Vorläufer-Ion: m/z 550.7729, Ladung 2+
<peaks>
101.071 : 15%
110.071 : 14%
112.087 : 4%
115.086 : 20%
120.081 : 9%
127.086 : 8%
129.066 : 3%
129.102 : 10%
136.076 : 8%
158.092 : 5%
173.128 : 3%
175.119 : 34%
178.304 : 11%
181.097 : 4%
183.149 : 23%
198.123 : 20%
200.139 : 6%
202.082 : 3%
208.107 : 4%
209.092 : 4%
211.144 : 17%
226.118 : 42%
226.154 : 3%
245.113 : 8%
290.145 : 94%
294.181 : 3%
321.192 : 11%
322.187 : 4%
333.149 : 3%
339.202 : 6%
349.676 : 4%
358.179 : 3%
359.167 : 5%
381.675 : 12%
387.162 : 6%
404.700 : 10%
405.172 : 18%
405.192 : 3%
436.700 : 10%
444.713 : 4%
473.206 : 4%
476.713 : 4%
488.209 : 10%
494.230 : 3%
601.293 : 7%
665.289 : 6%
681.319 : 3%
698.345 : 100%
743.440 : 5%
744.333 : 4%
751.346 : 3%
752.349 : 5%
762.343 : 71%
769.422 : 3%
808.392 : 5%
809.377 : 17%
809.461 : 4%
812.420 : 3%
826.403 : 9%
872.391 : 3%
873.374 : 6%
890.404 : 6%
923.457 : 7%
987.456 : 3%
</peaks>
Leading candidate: LPQPIM[Oxidation]N[Deamidated]DR
Estimated confidence: secure
Competing matches: none
PTMs: oxidation on M6 and deamidation on N7
Chemical formula: C46H77N13O16S
Precursor error: -1.8 ppm
Share of listed intensity explained: 74%
Bonds covered: 7 of 8
Taxon: Scylla paramamosain
Order not fixed by the main ion series: I5-M6
What each peak is:
* 175.12 = y1
* 290.15 = y2
* 405.17 = y3
* 665.29 = y5
* 333.15 = y5(2+)
* 762.34 = y6
* 381.68 = y6(2+)
* 890.40 = y7
* 987.46 = y8
* 494.23 = y8(2+)
* 211.14 = b2
* 339.20 = b3
* 158.09 = y1-17
* 387.16 = y3-18
* 488.21 = y4-64
* 601.29 = y5-64
* 698.35 = y6-64
* 744.33 = y6-18
* 349.68 = y6-64(2+)
* 826.40 = y7-64
* 872.39 = y7-18
* 873.37 = y7-17
* 436.70 = y7-18(2+)
* 923.46 = y8-64
* 321.19 = b3-18
* 183.15 = a2
* 198.12 = internal PQ-28
* 226.12 = internal PQ
* 358.18 = internal PIM[Oxidation]
* 473.21 = internal PIM[Oxidation]N[Deamidated]
* 101.07 = imm. Q
* 112.09 = imm. R-17

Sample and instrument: Organism of origin: Scylla paramamosain. Protease: trypsin. The instrument was Orbitrap Fusion Lumos, and the fragmentation method was HCD.